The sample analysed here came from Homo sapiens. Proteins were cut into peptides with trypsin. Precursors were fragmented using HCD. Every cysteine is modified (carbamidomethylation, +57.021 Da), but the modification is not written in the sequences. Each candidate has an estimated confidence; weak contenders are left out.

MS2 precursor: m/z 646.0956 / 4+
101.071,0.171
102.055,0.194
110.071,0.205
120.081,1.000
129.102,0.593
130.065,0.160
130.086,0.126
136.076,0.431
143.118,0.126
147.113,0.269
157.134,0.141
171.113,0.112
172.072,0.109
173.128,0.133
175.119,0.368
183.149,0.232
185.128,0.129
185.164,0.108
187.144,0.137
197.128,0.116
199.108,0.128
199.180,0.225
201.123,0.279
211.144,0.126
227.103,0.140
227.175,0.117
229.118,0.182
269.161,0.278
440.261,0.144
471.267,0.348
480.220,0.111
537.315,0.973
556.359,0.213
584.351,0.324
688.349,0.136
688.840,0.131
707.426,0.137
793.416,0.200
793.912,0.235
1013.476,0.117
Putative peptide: RLSNLPTVDPIAVCHELYNTIR [60%]
Precursor neutral mass: 2580.353 Da
Peak assignments:
mz,ion
136.076,imm(Y)
175.119,y1
471.267,b4
584.351,b5
793.912,y13 2+ isotope
556.359,a5
110.071,imm(H)
793.416,y13 2+
102.055,imm(E)
688.349,y11 2+